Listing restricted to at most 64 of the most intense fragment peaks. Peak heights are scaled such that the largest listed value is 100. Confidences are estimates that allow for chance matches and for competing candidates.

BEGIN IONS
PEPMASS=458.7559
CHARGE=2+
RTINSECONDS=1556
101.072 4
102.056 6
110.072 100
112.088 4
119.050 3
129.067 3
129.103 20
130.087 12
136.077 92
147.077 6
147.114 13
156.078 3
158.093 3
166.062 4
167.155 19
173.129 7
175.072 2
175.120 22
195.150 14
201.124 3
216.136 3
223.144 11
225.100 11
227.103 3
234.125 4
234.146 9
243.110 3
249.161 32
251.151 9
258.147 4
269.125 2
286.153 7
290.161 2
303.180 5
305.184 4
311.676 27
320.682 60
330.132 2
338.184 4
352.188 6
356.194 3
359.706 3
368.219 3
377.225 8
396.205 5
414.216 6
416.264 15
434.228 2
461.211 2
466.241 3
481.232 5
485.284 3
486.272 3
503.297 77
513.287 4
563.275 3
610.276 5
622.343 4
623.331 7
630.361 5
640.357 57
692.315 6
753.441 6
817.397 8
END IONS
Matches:
#1 YLHSLQR, probability 0.99
Modified residues: none; Molecular formula: C41H65N13O11; Calculated mass: 915.4926 Da; Species: Candida albicans; Observed mass: 915.497 Da; Residues whose order the peaks leave open: none
Fragment matches: 101.072 = imm(Q); 110.072 = imm(H); 112.088 = imm(R-NH3); 136.077 = imm(Y); 158.093 = y1-NH3; 173.129 = internal SL-CO; 175.120 = y1; 201.124 = internal SL; 225.100 = internal HS; 249.161 = a2; 251.151 = internal LH; 286.153 = y2-NH3; 303.180 = y2; 311.676 = y5-H2O++; 320.682 = y5++; 338.184 = internal LHS; 368.219 = y6-H2O++; 377.225 = y6++; 396.205 = b3-H2O; 414.216 = b3; 416.264 = y3; 466.241 = internal HSLQ; 485.284 = y4-H2O; 486.272 = y4-NH3; 503.297 = y4; 622.343 = y5-H2O; 623.331 = y5-NH3; 640.357 = y5; 753.441 = y6

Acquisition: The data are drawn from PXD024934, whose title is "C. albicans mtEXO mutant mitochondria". In terms of species, the sample is from Candida albicans. The sample: material: isolated mitochondria; extract: FASP trypsin digest. The digesting enzyme was trypsin. These are HCD spectra acquired on LTQ Orbitrap Elite.